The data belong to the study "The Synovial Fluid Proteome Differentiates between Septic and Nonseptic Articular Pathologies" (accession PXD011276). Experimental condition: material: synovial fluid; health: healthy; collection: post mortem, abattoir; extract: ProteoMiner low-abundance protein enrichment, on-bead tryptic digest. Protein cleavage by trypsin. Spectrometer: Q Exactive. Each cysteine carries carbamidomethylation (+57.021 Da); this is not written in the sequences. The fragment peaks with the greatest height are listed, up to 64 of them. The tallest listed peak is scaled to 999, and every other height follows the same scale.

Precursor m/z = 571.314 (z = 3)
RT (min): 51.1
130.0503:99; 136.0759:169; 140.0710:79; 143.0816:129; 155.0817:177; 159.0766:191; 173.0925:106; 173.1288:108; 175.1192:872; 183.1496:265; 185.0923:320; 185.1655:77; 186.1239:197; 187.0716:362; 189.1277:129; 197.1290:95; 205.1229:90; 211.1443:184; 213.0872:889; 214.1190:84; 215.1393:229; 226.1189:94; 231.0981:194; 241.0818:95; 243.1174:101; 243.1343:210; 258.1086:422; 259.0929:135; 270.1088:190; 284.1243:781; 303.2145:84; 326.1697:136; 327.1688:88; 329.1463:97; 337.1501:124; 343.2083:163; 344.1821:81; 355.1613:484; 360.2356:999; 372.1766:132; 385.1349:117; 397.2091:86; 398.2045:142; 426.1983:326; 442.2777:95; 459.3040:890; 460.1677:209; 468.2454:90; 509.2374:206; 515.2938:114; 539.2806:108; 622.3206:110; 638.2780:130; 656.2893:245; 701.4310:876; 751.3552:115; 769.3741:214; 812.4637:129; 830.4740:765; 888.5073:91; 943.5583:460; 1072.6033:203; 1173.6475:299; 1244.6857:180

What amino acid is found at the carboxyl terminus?
Residue: arginine (R).

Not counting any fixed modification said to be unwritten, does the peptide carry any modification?
No, none.

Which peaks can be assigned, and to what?
y1 (175.1192), y2 (303.2145), y3 (360.2356), y4 (459.3040), y6 (701.4310), y7 (830.4740), y8 (943.5583), y9 (1072.6033), y10 (1173.6475), y11 (1244.6857), b2 (211.1443), b3 (326.1697), b4 (397.2091), b5 (468.2454), b6 (539.2806), b8 (769.3741), y3-NH3 (343.2083), y4-NH3 (442.2777), y7-H2O (812.4637), b7-H2O (622.3206), a2 (183.1496), int AA (143.0816), int AT-H2O (155.0817), int DA-CO (159.0766), int AT (173.0925), int PD-CO (185.0923), int GK (186.1239), int DA (187.0716), int PD (213.0872), int AAA (214.1190), int EL-CO (215.1393), int TE (231.0981), int EE-H2O (241.0818), int EL (243.1343), int DAA (258.1086), int EE (259.0929), int PDA (284.1243), int DAAA (329.1463), int TEL (344.1821), int PDAA (355.1613), int ELE (372.1766), int PDAAA (426.1983)

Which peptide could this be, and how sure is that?
LPDAAATELEELVGKR
Probability: 0.99

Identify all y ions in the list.
y1, y2, y3, y4, y6, y7, y8, y9, y10 and y11.

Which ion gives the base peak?
The ion at m/z 360.2356 is y3, corresponding to the last 3 residues (GKR), charge 1+.